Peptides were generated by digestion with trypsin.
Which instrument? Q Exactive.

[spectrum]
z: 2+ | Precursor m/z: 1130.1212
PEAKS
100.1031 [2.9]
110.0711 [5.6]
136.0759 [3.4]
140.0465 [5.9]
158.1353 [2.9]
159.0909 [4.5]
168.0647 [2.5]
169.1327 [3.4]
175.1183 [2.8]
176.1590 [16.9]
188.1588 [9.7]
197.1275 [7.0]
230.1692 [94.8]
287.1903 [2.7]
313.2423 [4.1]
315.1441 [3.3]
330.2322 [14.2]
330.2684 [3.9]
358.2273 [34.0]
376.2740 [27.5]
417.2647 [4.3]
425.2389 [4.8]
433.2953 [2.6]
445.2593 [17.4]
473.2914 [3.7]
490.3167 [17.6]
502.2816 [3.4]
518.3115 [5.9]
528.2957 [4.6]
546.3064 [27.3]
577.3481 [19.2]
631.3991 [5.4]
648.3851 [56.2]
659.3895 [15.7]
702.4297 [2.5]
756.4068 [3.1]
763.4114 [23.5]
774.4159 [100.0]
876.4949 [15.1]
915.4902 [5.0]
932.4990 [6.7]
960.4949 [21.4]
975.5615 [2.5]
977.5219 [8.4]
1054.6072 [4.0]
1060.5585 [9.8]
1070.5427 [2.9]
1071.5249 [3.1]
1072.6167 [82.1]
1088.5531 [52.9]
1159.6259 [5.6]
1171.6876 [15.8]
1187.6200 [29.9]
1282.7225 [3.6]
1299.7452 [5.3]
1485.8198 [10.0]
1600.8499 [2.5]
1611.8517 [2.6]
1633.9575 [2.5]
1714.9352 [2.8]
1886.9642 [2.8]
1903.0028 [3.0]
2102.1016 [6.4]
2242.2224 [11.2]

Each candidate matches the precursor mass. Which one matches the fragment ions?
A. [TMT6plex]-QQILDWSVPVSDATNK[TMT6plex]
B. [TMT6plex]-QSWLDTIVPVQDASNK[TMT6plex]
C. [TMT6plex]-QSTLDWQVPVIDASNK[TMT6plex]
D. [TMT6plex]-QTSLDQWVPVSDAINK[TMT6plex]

Option C. The number of matched b and y ions is 3 for A, 10 for B, 21 for C and 14 for D.

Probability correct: 99%
Explained peaks: imm W (159.0909), VP-CO internal (169.1327), VP internal (197.1275), cleaved tag (230.1692), WQ internal (315.1441), a1 (330.2322), b1 (358.2273), y1 (376.2740), a2 (417.2647), PVID internal (425.2389), b2 (445.2593), y2-NH3 (473.2914), y2 (490.3167), a3 (518.3115), b3-H2O (528.2957), b3 (546.3064), y3 (577.3481), a4 (631.3991), y4 (648.3851), b4 (659.3895), b5-H2O (756.4068), y5 (763.4114), b5 (774.4159), y6 (876.4949), a6 (932.4990), b6 (960.4949), y7 (975.5615), y8-H2O (1054.6072), a7 (1060.5585), b7-H2O (1070.5427), b7-NH3 (1071.5249), y8 (1072.6167), b7 (1088.5531), a8 (1159.6259), y9 (1171.6876), b8 (1187.6200), y10-NH3 (1282.7225), y10 (1299.7452), y11 (1485.8198), y12 (1600.8499), b12 (1611.8517)